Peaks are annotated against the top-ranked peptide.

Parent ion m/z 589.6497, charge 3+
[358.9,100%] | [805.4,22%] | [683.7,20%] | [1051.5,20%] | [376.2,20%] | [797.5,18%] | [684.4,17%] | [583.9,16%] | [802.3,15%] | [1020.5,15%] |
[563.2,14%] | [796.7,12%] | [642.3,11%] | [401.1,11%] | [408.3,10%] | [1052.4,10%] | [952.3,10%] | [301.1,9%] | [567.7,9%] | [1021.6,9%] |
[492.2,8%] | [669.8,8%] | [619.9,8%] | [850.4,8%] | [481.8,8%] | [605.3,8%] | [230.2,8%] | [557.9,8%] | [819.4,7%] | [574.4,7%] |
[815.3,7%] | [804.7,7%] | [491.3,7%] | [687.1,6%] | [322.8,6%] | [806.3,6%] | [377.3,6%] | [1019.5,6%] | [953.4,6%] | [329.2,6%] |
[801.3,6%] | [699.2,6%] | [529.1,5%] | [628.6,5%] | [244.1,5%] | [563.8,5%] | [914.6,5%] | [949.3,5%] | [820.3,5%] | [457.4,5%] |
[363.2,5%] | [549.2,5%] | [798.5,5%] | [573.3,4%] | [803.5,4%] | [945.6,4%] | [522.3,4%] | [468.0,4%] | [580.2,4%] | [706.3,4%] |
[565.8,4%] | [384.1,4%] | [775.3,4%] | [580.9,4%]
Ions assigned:
- 244.1: b2++
- 301.1: b3++
- 358.9: b4++
- 384.1: y3-NH3+
- 401.1: y3+
- 408.3: b5++
- 481.8: b6++
- 563.2: b7++
- 573.3: a3+
- 619.9: b8++
- 642.3: y5+
- 683.7: b9++
- 699.2: b4-NH3+
- 796.7: b11++
- 805.4: y6+
- 806.3: y6+ isotope
- 952.3: y7+
- 953.4: y7+ isotope
- 1051.5: y8+
- 1052.4: y8+ isotope
Ranked matches:
1. (tmt)-TRNDVFYLQPER, 0.99
PTMs: a TMT 6/10/11-plex tag on the N-terminus
Mass error: -2.3 ppm
Intensity explained: 48%
Backbone bonds with an ion: 9 of 11
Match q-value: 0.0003
Protein match: Zinc finger MYM-type protein 3 (ZMYM3, Q14202)
Precursor neutral mass: 1765.927 Da

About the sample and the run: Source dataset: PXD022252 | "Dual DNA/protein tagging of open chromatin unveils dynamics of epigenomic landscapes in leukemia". Sampled organism(s): Homo sapiens. Conditions of this sample: material: nuclear lysate; extract: streptavidin enrichment of biotin-tagged chromatin proteins. Enzymatic digestion was performed using trypsin. Instrument = LTQ Orbitrap; fragmentation = CID. MS2 resolution: low (0.5 m/z tolerance).